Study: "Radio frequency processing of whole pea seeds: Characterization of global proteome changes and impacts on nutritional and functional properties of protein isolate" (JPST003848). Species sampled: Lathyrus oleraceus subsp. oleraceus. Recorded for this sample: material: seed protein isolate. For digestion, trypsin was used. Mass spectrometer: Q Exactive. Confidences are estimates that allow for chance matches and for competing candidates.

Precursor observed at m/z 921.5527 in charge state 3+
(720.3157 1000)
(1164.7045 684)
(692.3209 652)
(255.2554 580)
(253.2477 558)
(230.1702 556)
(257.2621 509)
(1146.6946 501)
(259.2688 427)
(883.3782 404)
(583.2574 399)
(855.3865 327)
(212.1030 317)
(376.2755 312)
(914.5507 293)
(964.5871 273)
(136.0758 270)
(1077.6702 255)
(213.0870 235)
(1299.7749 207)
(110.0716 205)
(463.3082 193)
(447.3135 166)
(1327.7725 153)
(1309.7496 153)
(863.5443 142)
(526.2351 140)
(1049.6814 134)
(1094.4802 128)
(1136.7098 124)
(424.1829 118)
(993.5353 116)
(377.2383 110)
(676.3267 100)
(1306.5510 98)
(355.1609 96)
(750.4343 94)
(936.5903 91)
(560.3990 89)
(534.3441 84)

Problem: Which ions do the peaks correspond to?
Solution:
- 136.0758: Y immonium
- 230.1702: cleaved tag
- 355.1609: int. PEQ
- 376.2755: y1
- 447.3135: y2
- 560.3990: y3
- 863.5443: b3
- 914.5507: y6
- 936.5903: a4
- 964.5871: b4
- 1049.6814: a5
- 1077.6702: b5
- 1136.7098: a6
- 1146.6946: b6-H2O
- 1164.7045: b6
- 1299.7749: a7
- 1309.7496: b7-H2O
- 1327.7725: b7

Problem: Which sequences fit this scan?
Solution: [TMT6plex]-K[TMT6plex]FETLSYLPPLTPEQLAK[TMT6plex]
Probability: 0.98

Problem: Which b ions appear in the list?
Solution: b3, b4, b5, b6 and b7.

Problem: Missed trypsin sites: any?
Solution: 1, namely after K1.